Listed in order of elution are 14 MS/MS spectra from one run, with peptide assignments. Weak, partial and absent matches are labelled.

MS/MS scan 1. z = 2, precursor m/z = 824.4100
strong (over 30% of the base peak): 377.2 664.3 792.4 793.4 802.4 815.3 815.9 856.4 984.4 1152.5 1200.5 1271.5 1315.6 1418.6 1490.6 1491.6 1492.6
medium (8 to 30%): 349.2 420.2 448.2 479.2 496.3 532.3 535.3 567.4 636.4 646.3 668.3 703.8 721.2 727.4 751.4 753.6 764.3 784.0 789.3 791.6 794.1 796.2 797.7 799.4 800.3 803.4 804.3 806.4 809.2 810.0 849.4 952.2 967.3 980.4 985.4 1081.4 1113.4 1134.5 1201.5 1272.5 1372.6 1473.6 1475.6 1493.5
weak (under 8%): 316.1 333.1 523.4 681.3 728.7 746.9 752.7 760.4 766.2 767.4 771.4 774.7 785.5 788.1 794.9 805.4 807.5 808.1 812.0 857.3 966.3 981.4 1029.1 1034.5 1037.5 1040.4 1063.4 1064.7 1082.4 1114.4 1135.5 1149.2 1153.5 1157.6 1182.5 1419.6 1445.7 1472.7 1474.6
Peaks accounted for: 316.1 (y3-NH3), 333.1 (y3), 349.2 (a1), 377.2 (b1), 420.2 (a2), 448.2 (b2), 479.2 (y4-NH3), 496.3 (y4), 535.3 (b3), 636.4 (a4 or y12^2+), 646.3 (b4-H2O), 664.3 (b4), 668.3 (y6), 764.3 (a5), 792.4 (b5), 799.4 (y7), 815.3 (p-H2O^2+), 849.4 (b6), 856.4 (y8), 857.3 (y8 M+1), 966.3 (y9-H2O), 967.3 (y9-NH3), 980.4 (b7), 981.4 (b7 M+1), 984.4 (y9), 985.4 (y9 M+1), 1063.4 (b8-H2O), 1081.4 (b8), 1082.4 (b8 M+1), 1113.4 (y10), 1114.4 (y10 M+1), 1134.5 (b9-H2O), 1152.5 (b9), 1153.5 (b9 M+1), 1182.5 (y11-H2O), 1200.5 (y11), 1201.5 (y11 M+1), 1271.5 (y12), 1272.5 (y12 M+1), 1315.6 (b10), 1372.6 (b11), 1445.7 (a12), 1473.6 (b12), 1474.6 (b12 M+1)
Interpretation: (+229.16)-FASQ(+0.98)QGMTAYGTR (99%)

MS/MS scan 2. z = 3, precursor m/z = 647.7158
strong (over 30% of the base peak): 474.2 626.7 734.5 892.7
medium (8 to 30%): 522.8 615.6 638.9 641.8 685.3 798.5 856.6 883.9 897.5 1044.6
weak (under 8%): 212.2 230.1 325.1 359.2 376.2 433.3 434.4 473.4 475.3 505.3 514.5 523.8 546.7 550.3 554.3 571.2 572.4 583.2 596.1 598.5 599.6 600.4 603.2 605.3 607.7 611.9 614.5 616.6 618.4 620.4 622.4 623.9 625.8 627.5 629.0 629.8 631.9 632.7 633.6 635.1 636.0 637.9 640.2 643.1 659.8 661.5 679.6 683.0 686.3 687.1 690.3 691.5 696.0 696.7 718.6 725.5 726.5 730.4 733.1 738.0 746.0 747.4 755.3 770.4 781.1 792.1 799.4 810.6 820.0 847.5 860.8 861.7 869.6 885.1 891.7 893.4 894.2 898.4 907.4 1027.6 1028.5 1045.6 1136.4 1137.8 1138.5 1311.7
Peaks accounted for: 359.2 (b1), 474.2 (b2), 475.3 (b2 M+1), 522.8 (y7^2+), 571.2 (b3), 572.4 (y8^2+), 629.0 (y9^2+), 685.3 (b4), 686.3 (b4 M+1), 730.4 (y4-NH3), 734.5 (y11^2+), 747.4 (y4), 792.1 (y12^2+), 798.5 (b5), 799.4 (b5 M+1), 897.5 (b6), 898.4 (b6 M+1), 1044.6 (y7), 1045.6 (y7 M+1)
Interpretation: (+229.16)-EDPNLVPSISNK(+229.16)R(+14.02) (80%); else other (20%)

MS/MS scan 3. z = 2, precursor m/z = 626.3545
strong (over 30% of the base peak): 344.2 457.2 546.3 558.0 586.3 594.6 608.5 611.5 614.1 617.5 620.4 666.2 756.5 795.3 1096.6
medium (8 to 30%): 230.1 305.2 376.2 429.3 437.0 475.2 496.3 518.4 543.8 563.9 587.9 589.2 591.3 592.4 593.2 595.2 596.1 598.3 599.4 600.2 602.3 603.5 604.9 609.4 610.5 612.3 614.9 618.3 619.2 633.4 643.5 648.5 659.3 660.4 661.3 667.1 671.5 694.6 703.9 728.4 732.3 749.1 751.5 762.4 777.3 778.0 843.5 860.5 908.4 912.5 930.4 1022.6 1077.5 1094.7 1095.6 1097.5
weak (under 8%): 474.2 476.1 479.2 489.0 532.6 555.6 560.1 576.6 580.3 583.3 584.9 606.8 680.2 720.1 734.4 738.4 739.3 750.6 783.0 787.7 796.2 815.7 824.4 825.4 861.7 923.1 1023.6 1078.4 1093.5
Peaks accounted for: 305.2 (y5^2+ or y2-NH3), 344.2 (b1), 429.3 (a2), 457.2 (b2), 479.2 (y4-NH3), 496.3 (y4), 586.3 (b3), 591.3 (y5-H2O), 617.5 (p-H2O^2+), 666.2 (y6), 667.1 (y6 M+1), 738.4 (b5-H2O), 739.3 (b5-NH3), 756.5 (b5), 795.3 (y7), 796.2 (y7 M+1), 825.4 (b6-H2O), 843.5 (b6), 908.4 (y8), 912.5 (b7-H2O), 930.4 (b7), 1077.5 (b8), 1078.4 (b8 M+1)
Interpretation: (+229.16)-NLQ(+0.98)GISSFR (99%)

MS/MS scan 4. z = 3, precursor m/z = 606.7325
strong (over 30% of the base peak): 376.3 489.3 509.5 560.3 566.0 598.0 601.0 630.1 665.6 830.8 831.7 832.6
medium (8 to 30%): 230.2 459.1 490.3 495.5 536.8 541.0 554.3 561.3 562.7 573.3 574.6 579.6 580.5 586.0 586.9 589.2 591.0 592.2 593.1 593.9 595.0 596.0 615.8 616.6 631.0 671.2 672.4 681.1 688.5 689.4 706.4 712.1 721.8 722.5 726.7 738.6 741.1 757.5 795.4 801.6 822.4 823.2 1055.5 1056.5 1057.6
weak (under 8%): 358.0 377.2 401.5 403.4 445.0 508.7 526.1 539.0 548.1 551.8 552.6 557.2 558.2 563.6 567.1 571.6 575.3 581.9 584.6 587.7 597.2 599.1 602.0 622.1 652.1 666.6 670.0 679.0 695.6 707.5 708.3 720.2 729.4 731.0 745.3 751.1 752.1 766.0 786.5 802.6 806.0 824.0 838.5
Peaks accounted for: no ion series assigned
Interpretation: unidentified

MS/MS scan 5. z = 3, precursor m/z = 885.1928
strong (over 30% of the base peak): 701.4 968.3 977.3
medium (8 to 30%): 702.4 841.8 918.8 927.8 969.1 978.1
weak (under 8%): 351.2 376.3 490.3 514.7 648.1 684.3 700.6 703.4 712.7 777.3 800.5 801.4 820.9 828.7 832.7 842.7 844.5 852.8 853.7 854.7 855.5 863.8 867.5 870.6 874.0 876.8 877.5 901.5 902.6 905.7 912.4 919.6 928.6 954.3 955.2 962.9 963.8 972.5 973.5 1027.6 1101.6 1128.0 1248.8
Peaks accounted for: 648.1 (b8^2+), 684.3 (y4-NH3), 701.4 (y4), 712.7 (b9^2+), 777.3 (b10^2+), 800.5 (y5), 801.4 (y5 M+1), 841.8 (b11^2+), 901.5 (y6), 902.6 (y6 M+1), 918.8 (b13-H2O^2+), 927.8 (b13^2+), 968.3 (b14-H2O^2+), 972.5 (y7), 973.5 (y7 M+1), 977.3 (b14^2+)
Interpretation: (+229.16)-E(+14.02)K(+229.16)LIAPVAEEEATVPNNK(+229.16) (65%); else (+229.16)-EK(+229.16)LIAPVAE(+14.02)EEATVPNNK(+229.16) (10%); else (+229.16)-EK(+229.16)LIAPVAEE(+14.02)EATVPNNK(+229.16) (5%); else other (20%)

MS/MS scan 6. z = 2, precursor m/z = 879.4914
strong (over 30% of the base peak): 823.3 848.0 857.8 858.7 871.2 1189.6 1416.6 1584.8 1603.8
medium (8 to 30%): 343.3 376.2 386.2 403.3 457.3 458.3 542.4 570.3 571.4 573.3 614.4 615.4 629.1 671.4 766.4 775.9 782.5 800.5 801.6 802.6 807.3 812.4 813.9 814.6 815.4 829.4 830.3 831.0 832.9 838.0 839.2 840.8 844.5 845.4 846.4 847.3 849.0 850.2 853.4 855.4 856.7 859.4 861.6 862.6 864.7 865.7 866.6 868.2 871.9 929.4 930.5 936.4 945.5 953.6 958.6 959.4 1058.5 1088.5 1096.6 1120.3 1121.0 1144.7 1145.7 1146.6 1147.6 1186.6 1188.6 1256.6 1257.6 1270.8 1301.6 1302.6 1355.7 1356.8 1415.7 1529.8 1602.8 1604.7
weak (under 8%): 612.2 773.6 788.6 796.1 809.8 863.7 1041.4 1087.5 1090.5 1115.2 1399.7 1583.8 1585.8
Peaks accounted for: 343.3 (b1), 457.3 (b2), 542.4 (a3), 570.3 (b3), 671.4 (b4), 782.5 (b5-H2O), 800.5 (b5), 812.4 (y7-NH3), 829.4 (y7), 929.4 (b6), 958.6 (y8), 1041.4 (b7-NH3), 1058.5 (b7), 1087.5 (y9), 1186.6 (b8), 1188.6 (y10), 1257.6 (b9), 1301.6 (y11), 1356.8 (b10), 1415.7 (y12), 1583.8 (b12)
Interpretation: (+229.16)-LNITEEQ(+0.98)QAVLNR (50%); else (+229.16)-LNITEEQQAVLN(+0.98)R (40%)

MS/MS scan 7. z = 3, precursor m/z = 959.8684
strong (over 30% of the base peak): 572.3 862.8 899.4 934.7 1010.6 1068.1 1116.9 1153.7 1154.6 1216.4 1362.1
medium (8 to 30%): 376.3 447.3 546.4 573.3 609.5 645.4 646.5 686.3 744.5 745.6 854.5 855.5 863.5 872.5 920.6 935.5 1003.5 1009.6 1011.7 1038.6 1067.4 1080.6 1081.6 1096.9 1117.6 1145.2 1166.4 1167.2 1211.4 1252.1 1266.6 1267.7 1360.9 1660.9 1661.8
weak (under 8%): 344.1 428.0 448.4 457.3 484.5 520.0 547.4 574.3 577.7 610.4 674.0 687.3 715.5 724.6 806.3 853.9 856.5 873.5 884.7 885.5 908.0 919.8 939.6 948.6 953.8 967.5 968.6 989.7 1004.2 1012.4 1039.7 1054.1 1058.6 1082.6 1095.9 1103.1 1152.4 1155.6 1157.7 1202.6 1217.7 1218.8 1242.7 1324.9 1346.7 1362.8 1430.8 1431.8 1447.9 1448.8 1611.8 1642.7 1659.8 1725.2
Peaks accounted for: 376.3 (y1), 447.3 (y2), 448.4 (y2 M+1), 457.3 (b2), 546.4 (y3), 547.4 (y3 M+1), 572.3 (b3), 573.3 (b3 M+1), 609.5 (y9^2+), 645.4 (y4), 646.5 (y4 M+1), 674.0 (y10^2+), 724.6 (y11^2+), 744.5 (y5), 745.6 (y5 M+1), 854.5 (y6-H2O), 862.8 (y13^2+), 872.5 (y6), 873.5 (y6 M+1), 899.4 (b14^2+), 934.7 (b15^2+), 968.6 (b7), 1003.5 (b16^2+), 1009.6 (y7), 1038.6 (y17-H2O^2+), 1067.4 (b17^2+), 1080.6 (y8), 1081.6 (y8 M+1), 1116.9 (b18^2+), 1153.7 (y19^2+), 1166.4 (b19^2+), 1211.4 (y20^2+), 1216.4 (b20^2+), 1217.7 (y9), 1252.1 (b21^2+), 1267.7 (b10 or y21^2+), 1346.7 (y10), 1430.8 (b11), 1447.9 (y11), 1448.8 (y11 M+1), 1660.9 (b13), 1661.8 (b13 M+1)
Interpretation: (+229.16)-NIDN(+0.98)PALADIYTEHAHQVVVAK(+229.16) (50%); else other (50%)

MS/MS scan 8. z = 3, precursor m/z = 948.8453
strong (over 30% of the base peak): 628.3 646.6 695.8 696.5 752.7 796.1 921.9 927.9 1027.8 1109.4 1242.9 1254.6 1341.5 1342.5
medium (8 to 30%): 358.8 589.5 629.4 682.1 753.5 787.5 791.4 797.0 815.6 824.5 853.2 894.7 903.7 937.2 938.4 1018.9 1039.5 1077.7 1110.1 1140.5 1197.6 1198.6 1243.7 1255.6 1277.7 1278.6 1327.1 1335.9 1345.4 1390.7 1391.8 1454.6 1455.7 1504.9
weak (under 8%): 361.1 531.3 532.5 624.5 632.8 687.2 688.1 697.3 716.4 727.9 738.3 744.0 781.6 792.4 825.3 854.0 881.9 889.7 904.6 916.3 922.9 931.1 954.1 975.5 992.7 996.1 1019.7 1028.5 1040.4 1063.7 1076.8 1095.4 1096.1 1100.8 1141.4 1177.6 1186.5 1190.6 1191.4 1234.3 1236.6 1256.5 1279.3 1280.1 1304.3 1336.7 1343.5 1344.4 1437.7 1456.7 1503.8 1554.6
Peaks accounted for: no ion series assigned
Interpretation: no reliable match

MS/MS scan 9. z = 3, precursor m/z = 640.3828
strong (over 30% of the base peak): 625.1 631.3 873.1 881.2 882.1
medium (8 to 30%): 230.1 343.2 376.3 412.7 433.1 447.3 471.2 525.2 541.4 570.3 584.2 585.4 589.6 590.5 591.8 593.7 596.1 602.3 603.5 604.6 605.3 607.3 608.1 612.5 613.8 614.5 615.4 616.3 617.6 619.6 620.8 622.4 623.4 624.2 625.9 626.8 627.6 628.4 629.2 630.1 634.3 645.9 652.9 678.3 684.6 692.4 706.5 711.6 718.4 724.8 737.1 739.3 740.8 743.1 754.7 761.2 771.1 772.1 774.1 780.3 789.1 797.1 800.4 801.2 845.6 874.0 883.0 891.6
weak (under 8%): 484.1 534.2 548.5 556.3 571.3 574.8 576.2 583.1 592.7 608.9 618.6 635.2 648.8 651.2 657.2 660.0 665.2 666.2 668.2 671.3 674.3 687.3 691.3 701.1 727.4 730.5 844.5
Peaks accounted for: no ion series assigned
Interpretation: not identified

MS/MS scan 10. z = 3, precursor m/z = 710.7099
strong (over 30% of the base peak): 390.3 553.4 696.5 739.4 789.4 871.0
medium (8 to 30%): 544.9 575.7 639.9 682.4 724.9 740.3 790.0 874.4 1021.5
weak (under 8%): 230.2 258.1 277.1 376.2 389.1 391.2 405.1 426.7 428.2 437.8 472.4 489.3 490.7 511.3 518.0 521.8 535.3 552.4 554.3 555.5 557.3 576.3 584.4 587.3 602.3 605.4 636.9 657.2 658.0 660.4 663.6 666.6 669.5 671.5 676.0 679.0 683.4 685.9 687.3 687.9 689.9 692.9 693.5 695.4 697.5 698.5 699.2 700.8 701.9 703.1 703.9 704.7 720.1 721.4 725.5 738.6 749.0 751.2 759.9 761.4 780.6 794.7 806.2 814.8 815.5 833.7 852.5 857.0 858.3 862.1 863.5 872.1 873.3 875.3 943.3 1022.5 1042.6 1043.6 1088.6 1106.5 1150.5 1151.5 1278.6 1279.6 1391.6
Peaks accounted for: no ion series assigned
Interpretation: none found

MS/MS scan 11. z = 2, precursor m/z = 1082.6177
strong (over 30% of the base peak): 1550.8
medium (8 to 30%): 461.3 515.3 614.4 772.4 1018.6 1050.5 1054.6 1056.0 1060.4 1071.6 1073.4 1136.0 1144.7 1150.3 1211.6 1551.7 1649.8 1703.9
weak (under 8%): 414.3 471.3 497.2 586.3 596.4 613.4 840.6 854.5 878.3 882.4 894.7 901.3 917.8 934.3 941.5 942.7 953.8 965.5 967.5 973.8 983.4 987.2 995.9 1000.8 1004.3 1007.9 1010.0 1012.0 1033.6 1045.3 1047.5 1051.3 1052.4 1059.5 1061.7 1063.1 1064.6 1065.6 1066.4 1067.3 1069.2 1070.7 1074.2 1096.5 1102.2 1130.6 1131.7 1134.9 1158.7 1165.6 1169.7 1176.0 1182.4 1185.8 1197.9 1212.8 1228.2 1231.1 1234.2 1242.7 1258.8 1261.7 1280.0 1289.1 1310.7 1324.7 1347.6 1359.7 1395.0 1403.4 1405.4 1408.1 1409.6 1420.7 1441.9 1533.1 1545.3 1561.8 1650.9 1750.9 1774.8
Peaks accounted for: no ion series assigned
Interpretation: unidentified

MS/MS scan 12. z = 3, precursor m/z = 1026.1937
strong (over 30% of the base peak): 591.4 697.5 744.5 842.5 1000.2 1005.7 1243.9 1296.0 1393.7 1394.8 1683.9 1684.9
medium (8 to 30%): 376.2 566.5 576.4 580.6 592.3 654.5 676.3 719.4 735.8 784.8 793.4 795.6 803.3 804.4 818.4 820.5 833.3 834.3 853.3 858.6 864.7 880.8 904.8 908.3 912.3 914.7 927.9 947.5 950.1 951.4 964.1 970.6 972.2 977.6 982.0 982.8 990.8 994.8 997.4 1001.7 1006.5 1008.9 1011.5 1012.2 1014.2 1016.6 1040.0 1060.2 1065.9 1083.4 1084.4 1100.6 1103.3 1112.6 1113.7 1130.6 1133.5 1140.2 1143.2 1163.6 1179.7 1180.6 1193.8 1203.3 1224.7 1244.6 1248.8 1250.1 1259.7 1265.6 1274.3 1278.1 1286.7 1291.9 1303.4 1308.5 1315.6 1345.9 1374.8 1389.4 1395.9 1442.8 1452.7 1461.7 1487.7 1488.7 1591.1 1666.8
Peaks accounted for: 591.4 (y5), 592.3 (y5 M+1), 697.5 (y11^2+), 719.4 (y6), 744.5 (b11^2+), 795.6 (y13^2+), 818.4 (y7), 842.5 (b13^2+), 947.5 (y8), 1083.4 (y18^2+), 1112.6 (b8), 1133.5 (y9), 1179.7 (b18^2+), 1243.9 (b19^2+), 1259.7 (b9), 1393.7 (y11), 1394.8 (y11 M+1), 1442.8 (b23-H2O^2+), 1487.7 (b11), 1488.7 (b11 M+1), 1683.9 (b13), 1684.9 (b13 M+1)
Interpretation: (+229.16)-AYYN(+0.98)GISLFNNPVPYWEVQPATFR (85%); else other (15%)

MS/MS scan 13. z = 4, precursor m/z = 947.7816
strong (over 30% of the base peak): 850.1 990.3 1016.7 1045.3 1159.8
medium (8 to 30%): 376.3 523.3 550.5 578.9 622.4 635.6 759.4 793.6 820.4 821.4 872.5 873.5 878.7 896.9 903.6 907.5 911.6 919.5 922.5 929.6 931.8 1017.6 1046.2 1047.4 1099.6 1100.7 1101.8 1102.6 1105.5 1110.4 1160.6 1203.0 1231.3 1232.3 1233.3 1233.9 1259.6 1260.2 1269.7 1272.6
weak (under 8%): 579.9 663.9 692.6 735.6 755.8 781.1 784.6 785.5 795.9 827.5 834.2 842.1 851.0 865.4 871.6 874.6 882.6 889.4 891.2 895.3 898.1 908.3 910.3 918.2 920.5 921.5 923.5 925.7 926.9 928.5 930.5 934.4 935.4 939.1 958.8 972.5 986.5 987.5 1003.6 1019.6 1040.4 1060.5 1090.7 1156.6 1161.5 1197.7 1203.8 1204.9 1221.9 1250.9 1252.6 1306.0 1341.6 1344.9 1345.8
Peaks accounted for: 759.4 (b5), 820.4 (y8), 821.4 (y8 M+1), 850.1 (b15^2+), 872.5 (b6), 873.5 (b6 M+1), 878.7 (b16^2+), 896.9 (y25^3+), 911.6 (y15^2+), 986.5 (b7), 987.5 (b7 M+1), 1016.7 (y17^2+), 1045.3 (y18^2+), 1099.6 (b8), 1100.7 (b8 M+1), 1101.8 (y19^2+), 1156.6 (b9), 1203.0 (y21^2+), 1231.3 (y22^2+), 1259.6 (y23^2+), 1269.7 (b10), 1272.6 (y10-H2O)
Interpretation: (+229.16)-TITDVINIGIGGSDLGPLMVTEALK(+229.16)PYSSGGPR selected as M+1 (40%); else other (60%)

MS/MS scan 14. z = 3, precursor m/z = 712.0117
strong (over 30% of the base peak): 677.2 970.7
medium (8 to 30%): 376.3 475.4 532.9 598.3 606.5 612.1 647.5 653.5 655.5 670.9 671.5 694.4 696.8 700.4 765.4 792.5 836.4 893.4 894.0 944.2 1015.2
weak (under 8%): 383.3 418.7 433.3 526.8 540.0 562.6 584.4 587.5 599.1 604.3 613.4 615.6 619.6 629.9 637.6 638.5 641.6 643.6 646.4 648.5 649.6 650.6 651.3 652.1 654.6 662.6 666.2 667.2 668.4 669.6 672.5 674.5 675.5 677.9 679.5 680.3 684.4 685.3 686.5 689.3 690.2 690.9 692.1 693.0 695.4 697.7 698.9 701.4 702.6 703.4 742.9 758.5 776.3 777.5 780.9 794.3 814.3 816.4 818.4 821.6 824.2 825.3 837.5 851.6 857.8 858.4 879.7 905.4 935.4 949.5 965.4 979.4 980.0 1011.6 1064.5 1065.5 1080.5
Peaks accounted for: 475.4 (a2 or b6^2+), 532.9 (b7^2+), 606.5 (b8^2+), 670.9 (b9^2+), 680.3 (y7), 765.4 (b4), 792.5 (b11^2+), 794.3 (y8), 836.4 (b5), 837.5 (b5 M+1), 893.4 (b13^2+), 944.2 (b14^2+), 949.5 (b6), 970.7 (b15-H2O^2+), 1015.2 (b16^2+), 1064.5 (b7), 1065.5 (b7 M+1)
Interpretation: (+229.16)-LC(+57.02)YVALDFENEMATAAS (90%)

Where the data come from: The origin of the sample is Homo sapiens. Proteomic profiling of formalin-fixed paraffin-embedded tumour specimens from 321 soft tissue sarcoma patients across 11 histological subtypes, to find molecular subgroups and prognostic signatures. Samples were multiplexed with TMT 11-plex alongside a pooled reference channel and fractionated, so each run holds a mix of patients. Experimental condition: material: formalin-fixed paraffin-embedded tumour tissue; clinical group: soft tissue sarcoma; mixed: 10 sarcoma patient samples plus pooled reference; fraction: high-pH fraction 04. The protein sample was treated with trypsin for digestion. MS2 spectra: CID, acquired on Orbitrap Fusion Lumos. The fragment scans are low resolution (about ±0.5 m/z).